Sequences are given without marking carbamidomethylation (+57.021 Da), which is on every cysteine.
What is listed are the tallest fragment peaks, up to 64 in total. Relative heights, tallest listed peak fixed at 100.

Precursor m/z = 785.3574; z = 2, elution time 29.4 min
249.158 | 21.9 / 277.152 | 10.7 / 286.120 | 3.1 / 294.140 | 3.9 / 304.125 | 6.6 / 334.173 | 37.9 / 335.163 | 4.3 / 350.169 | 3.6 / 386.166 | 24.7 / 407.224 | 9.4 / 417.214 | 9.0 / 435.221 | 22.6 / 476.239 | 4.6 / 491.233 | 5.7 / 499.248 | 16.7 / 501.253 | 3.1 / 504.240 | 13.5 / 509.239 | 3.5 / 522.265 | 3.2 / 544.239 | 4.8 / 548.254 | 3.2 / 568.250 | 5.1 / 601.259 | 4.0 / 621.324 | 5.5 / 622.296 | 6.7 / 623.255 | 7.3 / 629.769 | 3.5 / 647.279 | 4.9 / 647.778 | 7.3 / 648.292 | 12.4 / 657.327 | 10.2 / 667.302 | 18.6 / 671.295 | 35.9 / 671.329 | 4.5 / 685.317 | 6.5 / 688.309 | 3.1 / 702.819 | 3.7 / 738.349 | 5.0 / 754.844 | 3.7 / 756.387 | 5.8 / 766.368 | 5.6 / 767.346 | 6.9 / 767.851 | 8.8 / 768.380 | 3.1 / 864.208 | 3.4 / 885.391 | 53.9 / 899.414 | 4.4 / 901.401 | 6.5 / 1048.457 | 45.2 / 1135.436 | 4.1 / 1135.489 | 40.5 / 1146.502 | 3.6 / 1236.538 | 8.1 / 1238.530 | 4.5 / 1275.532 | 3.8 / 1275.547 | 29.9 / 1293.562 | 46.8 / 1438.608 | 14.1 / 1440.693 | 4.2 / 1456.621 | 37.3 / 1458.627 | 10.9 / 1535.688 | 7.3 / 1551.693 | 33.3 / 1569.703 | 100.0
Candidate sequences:
* LYGTSYVDGDITHE, 0.99
Elemental formula: C69H100N16O26
Theoretical neutral mass: 1568.6995 Da
Matched intensity: 76%
Backbone bonds with an ion: 9 of 13
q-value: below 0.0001
Source protein: Bactofilin A BacA (bacA, A0A0H3C8L7)
Residues: 107-120
Organism: Caulobacter vibrioides
Peptide ends: one end was not made by the enzyme
Order not fixed by the main ion series: V7-D8, G9-D10, T12-E14
Fragment matches:
249.158 | 21.9 (a(2)) / 277.152 | 10.7 (b(2)) / 286.120 | 3.1 (unassigned) / 294.140 | 3.9 (unassigned) / 304.125 | 6.6 (unassigned) / 334.173 | 37.9 (b(3)) / 335.163 | 4.3 (unassigned) / 350.169 | 3.6 (int(SYV)) / 386.166 | 24.7 (y(3)) / 407.224 | 9.4 (a(4)) / 417.214 | 9.0 (b(4)-H2O) / 435.221 | 22.6 (b(4)) / 476.239 | 4.6 (unassigned) / 491.233 | 5.7 (unassigned) / 499.248 | 16.7 (y(4)) / 501.253 | 3.1 (unassigned) / 504.240 | 13.5 (b(5)-H2O) / 509.239 | 3.5 (unassigned) / 522.265 | 3.2 (b(5)) / 544.239 | 4.8 (unassigned) / 548.254 | 3.2 (unassigned) / 568.250 | 5.1 (y(10) 2+) / 601.259 | 4.0 (unassigned) / 621.324 | 5.5 (unassigned) / 622.296 | 6.7 (unassigned) / 623.255 | 7.3 (unassigned) / 629.769 | 3.5 (unassigned) / 647.279 | 4.9 (y(12) 2+) / 647.778 | 7.3 (y(12) 2+ isotope) / 648.292 | 12.4 (unassigned) / 657.327 | 10.2 (a(6)) / 667.302 | 18.6 (b(6)-H2O) / 671.295 | 35.9 (y(6)) / 671.329 | 4.5 (unassigned) / 685.317 | 6.5 (b(6)) / 688.309 | 3.1 (unassigned) / 702.819 | 3.7 (b(13)-H2O 2+) / 738.349 | 5.0 (unassigned) / 754.844 | 3.7 (unassigned) / 756.387 | 5.8 (unassigned) / 766.368 | 5.6 (b(7)-H2O) / 767.346 | 6.9 (unassigned) / 767.851 | 8.8 (unassigned) / 768.380 | 3.1 (unassigned) / 864.208 | 3.4 (unassigned) / 885.391 | 53.9 (y(8)) / 899.414 | 4.4 (b(8)) / 901.401 | 6.5 (unassigned) / 1048.457 | 45.2 (y(9)) / 1135.436 | 4.1 (unassigned) / 1135.489 | 40.5 (y(10)) / 1146.502 | 3.6 (unassigned) / 1236.538 | 8.1 (y(11)) / 1238.530 | 4.5 (unassigned) / 1275.532 | 3.8 (unassigned) / 1275.547 | 29.9 (y(12)-H2O) / 1293.562 | 46.8 (y(12)) / 1438.608 | 14.1 (y(13)-H2O) / 1440.693 | 4.2 (unassigned) / 1456.621 | 37.3 (y(13)) / 1458.627 | 10.9 (unassigned) / 1535.688 | 7.3 (unassigned) / 1551.693 | 33.3 (unassigned) / 1569.703 | 100.0 (precursor)

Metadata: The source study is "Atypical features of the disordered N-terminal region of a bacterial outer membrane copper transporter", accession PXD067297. Sample: Caulobacter vibrioides NA1000. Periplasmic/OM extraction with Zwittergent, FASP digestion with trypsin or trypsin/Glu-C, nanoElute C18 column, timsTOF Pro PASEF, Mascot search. Sample details: strain: NA1000; medium: PYE. Proteolytic enzyme: trypsin. The mass spectrometer used for acquisition was timsTOF Pro.